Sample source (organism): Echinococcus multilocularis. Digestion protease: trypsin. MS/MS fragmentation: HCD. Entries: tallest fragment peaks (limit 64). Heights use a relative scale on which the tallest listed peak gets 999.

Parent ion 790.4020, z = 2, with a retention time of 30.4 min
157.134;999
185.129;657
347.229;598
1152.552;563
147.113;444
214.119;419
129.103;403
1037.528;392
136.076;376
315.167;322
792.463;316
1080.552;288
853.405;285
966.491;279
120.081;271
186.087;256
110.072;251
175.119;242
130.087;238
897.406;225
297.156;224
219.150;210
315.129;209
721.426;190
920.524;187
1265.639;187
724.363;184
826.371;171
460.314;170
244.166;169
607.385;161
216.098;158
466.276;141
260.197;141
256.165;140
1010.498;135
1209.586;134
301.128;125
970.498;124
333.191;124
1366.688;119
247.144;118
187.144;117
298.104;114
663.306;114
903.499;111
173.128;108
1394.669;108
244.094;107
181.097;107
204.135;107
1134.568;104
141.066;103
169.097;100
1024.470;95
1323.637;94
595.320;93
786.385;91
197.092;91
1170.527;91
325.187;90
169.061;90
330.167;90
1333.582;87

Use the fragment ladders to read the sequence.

The precursor, m/z 790.4020 with charge state 2+, has neutral mass 1578.789 Da.

y series, reading in from the C-terminus, initial value water plus a proton (19.018):
y1 147.113: +128.095 = K
y3 466.276: +319.163 = a mass that would fit R + Y
y4 595.320: +129.044 = E
y5 724.363: +129.043 = E
y6 853.405: +129.042 = E
y7 966.491: +113.086 = L/I
y8 1037.528: +71.037 = A
y9 1152.552: +115.024 = D
y10 1265.639: +113.087 = L/I
y11 1366.688: +101.049 = T
Delta mass, final y ion to intact peptide (MH+): 213.11 = a mass that would fit G + R, or N + V

The b series is read from the N-terminus and starts from a proton (1.007):
b2 214.119: +213.112 = a mass that would fit G + R, or N + V
b3 315.167: +101.048 = T

Reading, N- to C-terminus: {213.112}TLDALEEE{319.163}K (unresolved stretches are given as masses). I and L are not distinguished.

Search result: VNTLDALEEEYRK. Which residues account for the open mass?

213.112 Da is VN, whose residues add up to 213.111.
319.163 Da is YR, whose residues add up to 319.164.
Calculated mass 1578.789 Da; observed 1578.789 Da.

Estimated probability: 99%
Labelled peaks:
147.113,y1 +K
466.276,y3 +YR
595.320,y4 +E
724.363,y5 +E
853.405,y6 +E
966.491,y7 +L
1037.528,y8 +A
1152.552,y9 +D
1265.639,y10 +L
1366.688,y11 +T
214.119,b2 +VN
315.167,b3 +T
129.103,y1-H2O
130.087,y1-NH3
197.092,b2-NH3
297.156,b3-H2O
330.167,int TLD
136.076,imm Y